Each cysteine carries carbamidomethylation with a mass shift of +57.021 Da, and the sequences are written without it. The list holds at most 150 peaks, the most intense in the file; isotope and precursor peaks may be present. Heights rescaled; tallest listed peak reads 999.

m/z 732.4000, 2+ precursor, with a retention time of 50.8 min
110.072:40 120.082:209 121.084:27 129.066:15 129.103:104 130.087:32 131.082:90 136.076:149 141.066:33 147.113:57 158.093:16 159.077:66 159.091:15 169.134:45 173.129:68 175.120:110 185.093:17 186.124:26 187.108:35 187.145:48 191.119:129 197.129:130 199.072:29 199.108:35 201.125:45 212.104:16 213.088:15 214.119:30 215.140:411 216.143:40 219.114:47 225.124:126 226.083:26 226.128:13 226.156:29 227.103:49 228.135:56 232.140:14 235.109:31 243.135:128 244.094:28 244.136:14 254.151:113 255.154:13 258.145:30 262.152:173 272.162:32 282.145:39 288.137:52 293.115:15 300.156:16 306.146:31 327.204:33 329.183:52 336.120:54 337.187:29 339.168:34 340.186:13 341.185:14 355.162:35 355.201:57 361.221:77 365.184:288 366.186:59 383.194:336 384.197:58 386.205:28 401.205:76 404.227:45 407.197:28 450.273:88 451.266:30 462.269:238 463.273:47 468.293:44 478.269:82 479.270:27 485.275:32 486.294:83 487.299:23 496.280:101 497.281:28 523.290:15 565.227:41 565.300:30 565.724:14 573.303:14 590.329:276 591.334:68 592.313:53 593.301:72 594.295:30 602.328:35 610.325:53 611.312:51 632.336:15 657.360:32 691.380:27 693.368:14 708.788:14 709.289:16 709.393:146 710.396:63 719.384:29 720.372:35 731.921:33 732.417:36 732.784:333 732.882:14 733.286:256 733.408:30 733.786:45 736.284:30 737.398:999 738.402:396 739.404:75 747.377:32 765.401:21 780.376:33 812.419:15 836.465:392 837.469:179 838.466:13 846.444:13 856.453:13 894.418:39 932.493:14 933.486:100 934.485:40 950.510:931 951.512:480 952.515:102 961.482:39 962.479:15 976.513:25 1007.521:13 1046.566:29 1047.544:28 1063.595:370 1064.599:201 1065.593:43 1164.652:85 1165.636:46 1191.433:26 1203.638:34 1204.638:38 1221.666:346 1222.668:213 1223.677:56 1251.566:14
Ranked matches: {"ELGTLNVFQTVSR": "99%"}
Modifications: none
Matched intensity: 69%
Backbone bonds with an ion: 11 of 12
Taxon: Homo sapiens
Measured neutral mass: 1462.785 Da
Order taken from the database: E1-L2
Peaks accounted for: Imm-F at 120.082, Imm-F M+1 at 121.084, int GT-CO at 131.082, int GT-H2O at 141.066, y1-NH3 at 158.093, int GT at 159.077, int TV-CO at 173.129, y1 at 175.120, int NV-CO at 186.124, int VS at 187.108, int TV at 201.125, int NV at 214.119, a2 at 215.140, a2 M+1 at 216.143, b2-H2O at 225.124, b2-H2O M+1 at 226.128, int LN at 228.135, b2 at 243.135, b2 M+1 at 244.136, y2 at 262.152, a3 at 272.162, b3-H2O at 282.145, b3 at 300.156, int LNV at 327.204, int TLN at 329.183, y3 at 361.221, b4-H2O at 383.194, b4-H2O M+1 at 384.197, int GTLN at 386.205, b4 at 401.205, y4 at 462.269, y4 M+1 at 463.273, b5-H2O at 496.280, b5-H2O M+1 at 497.281, y5-NH3 at 573.303, y5 at 590.329, y5 M+1 at 591.334, y11-H2O++ at 602.328, b6-H2O at 610.325, b6-NH3 at 611.312, b7-H2O at 709.393, b7-H2O M+1 at 710.396, y6-H2O at 719.384, y6-NH3 at 720.372, y6 at 737.398, y6 M+1 at 738.402, y6 M+2 at 739.404, y7 at 836.465, y7 M+1 at 837.469, y7 M+2 at 838.466, b8-H2O at 856.453, y8-H2O at 932.493, y8-NH3 at 933.486, y8-NH3 M+1 at 934.485, y8 at 950.510, y8 M+1 at 951.512, y8 M+2 at 952.515, y9-NH3 at 1046.566, y9 at 1063.595, y9 M+1 at 1064.599, y9 M+2 at 1065.593, y10 at 1164.652, y11-NH3 at 1204.638, y11 at 1221.666, y11 M+1 at 1222.668, y11 M+2 at 1223.677

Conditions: The sample under study is from Homo sapiens. Peptide fragmentation: HCD.